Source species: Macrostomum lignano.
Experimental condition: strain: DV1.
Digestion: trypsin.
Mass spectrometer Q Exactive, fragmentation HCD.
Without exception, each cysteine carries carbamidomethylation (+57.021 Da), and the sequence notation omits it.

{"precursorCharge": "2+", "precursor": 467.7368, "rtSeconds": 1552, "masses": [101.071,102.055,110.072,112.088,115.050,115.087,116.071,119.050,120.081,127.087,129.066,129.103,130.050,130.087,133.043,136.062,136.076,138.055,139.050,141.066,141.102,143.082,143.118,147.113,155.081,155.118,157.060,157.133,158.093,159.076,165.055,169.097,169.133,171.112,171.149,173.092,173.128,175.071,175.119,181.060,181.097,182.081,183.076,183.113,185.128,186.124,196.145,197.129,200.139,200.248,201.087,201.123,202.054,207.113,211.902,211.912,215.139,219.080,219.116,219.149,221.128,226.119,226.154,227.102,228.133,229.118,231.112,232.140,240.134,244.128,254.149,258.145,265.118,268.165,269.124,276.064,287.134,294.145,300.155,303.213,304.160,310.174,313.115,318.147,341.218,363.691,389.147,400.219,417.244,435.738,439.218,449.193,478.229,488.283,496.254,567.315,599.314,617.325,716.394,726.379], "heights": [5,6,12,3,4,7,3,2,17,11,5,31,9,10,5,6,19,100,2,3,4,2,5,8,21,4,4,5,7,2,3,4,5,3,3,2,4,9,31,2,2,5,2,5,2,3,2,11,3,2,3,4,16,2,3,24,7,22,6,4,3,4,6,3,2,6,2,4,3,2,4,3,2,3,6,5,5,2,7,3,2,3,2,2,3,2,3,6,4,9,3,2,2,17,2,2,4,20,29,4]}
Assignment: AM(+15.99)VEAIER
Probability: 99%
Mods: oxidation on M2
Molecular formula: C38H67N11O14S
Calculated mass: 933.4590 Da
Share of listed intensity explained: 28%
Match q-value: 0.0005
Measured neutral mass: 933.459 Da
Order not fixed by the main ion series: A1-M2
Fragment matches:
102.055 immonium E
112.088 immonium R-17
155.081 b2-64
158.093 y1-17
175.119 y1
219.080 b2
254.149 b3-64
287.134 y2-17
300.155 internal-VEA
304.160 y2
318.147 b3
400.219 y3-17
417.244 y3
435.738 prec-64^2
488.283 y4
567.315 b6-64
599.314 y5-18
617.325 y5
716.394 y6